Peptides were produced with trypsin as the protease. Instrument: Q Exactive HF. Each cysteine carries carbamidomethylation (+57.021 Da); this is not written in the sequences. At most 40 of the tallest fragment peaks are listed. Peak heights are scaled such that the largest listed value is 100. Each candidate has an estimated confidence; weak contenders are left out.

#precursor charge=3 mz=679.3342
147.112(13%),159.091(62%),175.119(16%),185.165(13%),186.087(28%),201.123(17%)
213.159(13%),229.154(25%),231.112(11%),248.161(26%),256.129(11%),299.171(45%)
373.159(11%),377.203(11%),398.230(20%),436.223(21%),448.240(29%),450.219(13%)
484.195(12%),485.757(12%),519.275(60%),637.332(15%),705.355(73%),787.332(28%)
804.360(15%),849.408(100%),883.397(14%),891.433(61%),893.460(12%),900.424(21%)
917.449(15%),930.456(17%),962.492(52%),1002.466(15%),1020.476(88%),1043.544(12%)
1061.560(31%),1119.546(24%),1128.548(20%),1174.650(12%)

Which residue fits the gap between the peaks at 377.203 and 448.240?
The gap is 71.037, which matches alanine (A), residue mass 71.037.

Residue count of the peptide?
Number of residues: 17.

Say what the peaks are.
147.112,y1
248.161,y2
377.203,y3
448.240,y4
519.275,y5
705.355,y6
891.433,y7
1020.476,y8
1119.546,y9
804.360,b7
917.449,b8
1002.466,y8-H2O
787.332,b7-NH3
900.424,b8-NH3
450.219,b8-H2O^2
185.165,internal-LV-CO
213.159,internal-LV
159.091,W immonium

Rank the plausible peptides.
QFDKNGNLVEWWAAETK
Certainty: confident, 99%
Runners-up: none close

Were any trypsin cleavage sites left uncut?
1; cleavage was missed after K4.

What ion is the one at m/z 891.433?
That peak, m/z 891.433, is y7: the last 7 residues (WWAAETK), charge 1+.

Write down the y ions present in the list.
y1, y2, y3, y4, y5, y6, y7, y8 and y9.

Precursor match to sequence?
Calc. m/z 679.3339, error +0.4 ppm.